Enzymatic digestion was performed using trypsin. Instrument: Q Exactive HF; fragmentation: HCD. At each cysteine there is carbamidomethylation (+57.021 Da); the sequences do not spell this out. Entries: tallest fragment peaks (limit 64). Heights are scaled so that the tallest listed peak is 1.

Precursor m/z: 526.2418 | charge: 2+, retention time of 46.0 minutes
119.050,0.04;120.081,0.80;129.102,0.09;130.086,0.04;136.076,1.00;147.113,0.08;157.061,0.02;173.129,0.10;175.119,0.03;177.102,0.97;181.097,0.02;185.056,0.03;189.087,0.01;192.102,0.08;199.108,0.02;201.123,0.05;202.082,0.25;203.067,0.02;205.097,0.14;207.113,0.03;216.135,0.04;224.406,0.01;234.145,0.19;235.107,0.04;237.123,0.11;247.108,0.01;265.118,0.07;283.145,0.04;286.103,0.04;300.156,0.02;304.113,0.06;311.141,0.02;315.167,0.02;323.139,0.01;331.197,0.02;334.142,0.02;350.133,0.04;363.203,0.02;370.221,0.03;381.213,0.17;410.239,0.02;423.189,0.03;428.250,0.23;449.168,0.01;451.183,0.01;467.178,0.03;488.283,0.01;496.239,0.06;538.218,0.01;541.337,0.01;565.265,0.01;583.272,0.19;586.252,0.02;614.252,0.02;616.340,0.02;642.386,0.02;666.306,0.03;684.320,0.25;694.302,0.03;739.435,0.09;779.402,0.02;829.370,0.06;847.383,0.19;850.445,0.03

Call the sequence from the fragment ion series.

The neutral mass of the precursor (m/z 526.2418, 2+) is 1050.469 Da.

Beginning at water plus a proton (19.018), read the y ions from the C-terminus:
y1 147.113: +128.095 = K
y2 234.145: +87.032 = S
y3 381.213: +147.068 = F
y4 496.239: +115.026 = D
y5 583.272: +87.033 = S
y6 684.320: +101.048 = T
y7 847.383: +163.063 = Y
End of the y ladder to MH+: 204.09 = a gap, perhaps F + G

Putting the steps together: <gap 204.09>YTSDFSK. This is not a full sequence.

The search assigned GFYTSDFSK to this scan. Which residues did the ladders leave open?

The gap of 204.09 is GF, calculated 204.090.
The peptide's calculated mass is 1050.466 Da.

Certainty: very strong, 99%
Fragment assignments: 147.113 is y1, 234.145 is y2, 381.213 is y3, 496.239 is y4, 583.272 is y5, 684.320 is y6, 847.383 is y7, 205.097 is b2, 129.102 is y1-H2O, 130.086 is y1-NH3, 216.135 is y2-H2O, 363.203 is y3-H2O, 565.265 is y5-H2O, 666.306 is y6-H2O, 829.370 is y7-H2O, 177.102 is a2, 185.056 is internal SD-H2O, 189.087 is internal TS, 203.067 is internal SD, 207.113 is internal FS-CO, 235.107 is internal FS, 237.123 is internal YT-CO, 247.108 is internal YT-H2O, 265.118 is internal YT, 283.145 is internal FY-CO, 286.103 is internal TSD-H2O, 304.113 is internal TSD, 311.141 is internal FY, 350.133 is internal SDF, 451.183 is internal TSDF, 467.178 is internal YTSD, 120.081 is Imm-F, 136.076 is Imm-Y